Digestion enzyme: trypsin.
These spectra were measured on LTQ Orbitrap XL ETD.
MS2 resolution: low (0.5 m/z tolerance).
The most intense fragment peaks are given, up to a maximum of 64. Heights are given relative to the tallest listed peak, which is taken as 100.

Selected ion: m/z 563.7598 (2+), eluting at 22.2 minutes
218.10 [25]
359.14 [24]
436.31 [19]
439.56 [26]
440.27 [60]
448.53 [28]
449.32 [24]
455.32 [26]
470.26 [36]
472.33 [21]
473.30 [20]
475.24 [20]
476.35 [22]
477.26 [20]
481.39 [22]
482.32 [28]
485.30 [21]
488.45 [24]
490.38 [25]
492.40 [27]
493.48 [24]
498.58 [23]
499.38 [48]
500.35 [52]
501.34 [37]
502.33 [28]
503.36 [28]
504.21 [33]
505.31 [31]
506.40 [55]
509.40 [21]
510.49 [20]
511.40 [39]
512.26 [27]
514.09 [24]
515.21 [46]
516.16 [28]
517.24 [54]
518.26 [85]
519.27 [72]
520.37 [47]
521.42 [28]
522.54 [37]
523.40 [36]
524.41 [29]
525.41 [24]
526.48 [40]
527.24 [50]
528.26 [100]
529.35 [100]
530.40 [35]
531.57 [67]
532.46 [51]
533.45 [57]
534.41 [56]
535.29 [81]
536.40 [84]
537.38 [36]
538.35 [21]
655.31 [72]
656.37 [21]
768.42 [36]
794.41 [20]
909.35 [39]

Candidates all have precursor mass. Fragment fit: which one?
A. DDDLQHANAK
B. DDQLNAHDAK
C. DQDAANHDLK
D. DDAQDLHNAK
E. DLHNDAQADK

B
Per candidate, the matched b and y ions number 6 for A, 12 for B, 6 for C, 6 for D and 5 for E.

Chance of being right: 99%
What each peak is:
  218.10 y2
  359.14 b3
  455.32 b4-17 or b8(2+)
  470.26 y4
  472.33 b4
  506.40 y9(2+)
  655.31 y6
  656.37 y6 isotope
  768.42 y7
  794.41 b7
  909.35 b8